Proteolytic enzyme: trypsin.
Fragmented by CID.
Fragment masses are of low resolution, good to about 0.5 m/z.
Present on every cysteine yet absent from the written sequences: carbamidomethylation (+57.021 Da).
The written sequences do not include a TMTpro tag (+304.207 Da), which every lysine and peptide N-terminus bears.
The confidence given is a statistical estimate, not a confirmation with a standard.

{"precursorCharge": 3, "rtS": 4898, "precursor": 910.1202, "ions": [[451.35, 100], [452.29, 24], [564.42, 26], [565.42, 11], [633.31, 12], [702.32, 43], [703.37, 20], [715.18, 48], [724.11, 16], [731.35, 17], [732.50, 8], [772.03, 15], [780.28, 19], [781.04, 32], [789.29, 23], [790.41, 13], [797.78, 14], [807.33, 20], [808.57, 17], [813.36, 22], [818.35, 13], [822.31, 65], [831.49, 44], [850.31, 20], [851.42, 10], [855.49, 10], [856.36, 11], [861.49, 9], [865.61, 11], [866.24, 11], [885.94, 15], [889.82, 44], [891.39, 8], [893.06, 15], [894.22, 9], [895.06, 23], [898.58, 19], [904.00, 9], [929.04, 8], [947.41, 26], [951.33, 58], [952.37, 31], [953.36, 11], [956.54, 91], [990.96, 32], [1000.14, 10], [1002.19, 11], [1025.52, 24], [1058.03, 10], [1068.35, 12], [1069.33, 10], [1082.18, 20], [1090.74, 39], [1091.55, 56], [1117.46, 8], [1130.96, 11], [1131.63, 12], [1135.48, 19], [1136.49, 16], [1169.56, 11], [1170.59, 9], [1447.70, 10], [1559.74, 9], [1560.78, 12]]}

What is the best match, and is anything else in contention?
1. DEDADTPSPTLLTYSSS(+79.97)LK (prob. 85%)
2. DEDADTPSPTLLTYSS(+79.97)SLK (prob. 10%)
Localization is not certain.

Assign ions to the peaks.
451.35 [y1]; 452.29 [y1 13C]; 564.42 [y2]; 565.42 [y2 13C]; 633.31 [y3-98]; 715.18 [b11-18^2]; 724.11 [b11^2]; 731.35 [y3]; 732.50 [y3 13C]; 780.28 [b12^2]; 797.78 [y11^2]; 807.33 [y5-98]; 818.35 [y4]; 850.31 [b5]; 851.42 [b5 13C]; 889.82 [y13^2]; 951.33 [b6]; 952.37 [b6 13C]; 1068.35 [y6]; 1069.33 [y6 13C]; 1090.74 [y17^2 or b18-98^2]; 1117.46 [b8-18]; 1135.48 [b8]; 1136.49 [b8 13C]; 1169.56 [y7]; 1170.59 [y7 13C]; 1559.74 [b12]

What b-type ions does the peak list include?
b5, b6, b8, b11 and b12.

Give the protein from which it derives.
Ladinin-1 (Lad1, P57016), residues 360 to 378.

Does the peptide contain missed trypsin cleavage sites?
No site was missed.

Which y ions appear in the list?
y1, y2, y3, y4, y6, y7, y11 and y13.